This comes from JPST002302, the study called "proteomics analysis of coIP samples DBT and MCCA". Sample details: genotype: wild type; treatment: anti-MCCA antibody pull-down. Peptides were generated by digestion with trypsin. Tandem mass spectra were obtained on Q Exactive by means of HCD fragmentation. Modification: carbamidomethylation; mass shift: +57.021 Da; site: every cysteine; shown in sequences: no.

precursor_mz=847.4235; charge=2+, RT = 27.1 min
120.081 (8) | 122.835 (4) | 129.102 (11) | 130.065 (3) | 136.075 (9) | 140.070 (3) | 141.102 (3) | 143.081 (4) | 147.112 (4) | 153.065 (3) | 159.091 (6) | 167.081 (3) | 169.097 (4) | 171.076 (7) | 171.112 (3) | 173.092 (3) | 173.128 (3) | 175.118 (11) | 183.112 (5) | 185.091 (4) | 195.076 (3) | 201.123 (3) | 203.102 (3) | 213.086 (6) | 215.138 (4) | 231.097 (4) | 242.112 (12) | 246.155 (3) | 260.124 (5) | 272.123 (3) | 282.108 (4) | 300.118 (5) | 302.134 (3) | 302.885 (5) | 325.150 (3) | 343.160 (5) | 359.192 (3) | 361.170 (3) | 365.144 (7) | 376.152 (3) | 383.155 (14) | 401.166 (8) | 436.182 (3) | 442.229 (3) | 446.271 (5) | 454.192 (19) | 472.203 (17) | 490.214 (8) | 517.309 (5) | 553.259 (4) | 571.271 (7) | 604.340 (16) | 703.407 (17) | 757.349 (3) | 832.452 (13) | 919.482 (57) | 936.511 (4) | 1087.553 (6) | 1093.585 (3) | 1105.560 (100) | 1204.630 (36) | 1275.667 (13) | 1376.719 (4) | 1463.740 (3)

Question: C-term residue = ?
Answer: Arginine [R].

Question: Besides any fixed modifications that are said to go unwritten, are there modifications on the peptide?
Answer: No modification to report.

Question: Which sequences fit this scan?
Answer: ETSTAVWSEVSATVAR, confident

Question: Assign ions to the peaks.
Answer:
175.118,y1
246.155,y2
446.271,y4
517.309,y5
604.340,y6
703.407,y7
832.452,y8
919.482,y9
1105.560,y10
1204.630,y11
1275.667,y12
1376.719,y13
1463.740,y14
231.097,b2
490.214,b5
1087.553,y10-18
213.086,b2-18
300.118,b3-18
401.166,b4-18
472.203,b5-18
571.271,b6-18
757.349,b7-18
203.102,a2
171.112,internal AV
173.092,internal TA
173.128,internal TV-28
183.112,internal TV-18
201.123,internal TV
242.112,internal STA-18
260.124,internal STA
359.192,internal STAV
361.170,internal TSTA
159.091,Imm-W

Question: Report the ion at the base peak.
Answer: m/z 1105.560, ion y10, the last 10 residues (WSEVSATVAR), charge 1+.

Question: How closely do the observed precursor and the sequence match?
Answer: The error is +0.3 ppm, given a calculated m/z of 847.4232.

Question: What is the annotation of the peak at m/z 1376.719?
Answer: The peak at m/z 1376.719 is y13: the last 13 residues (TAVWSEVSATVAR), charge 1+.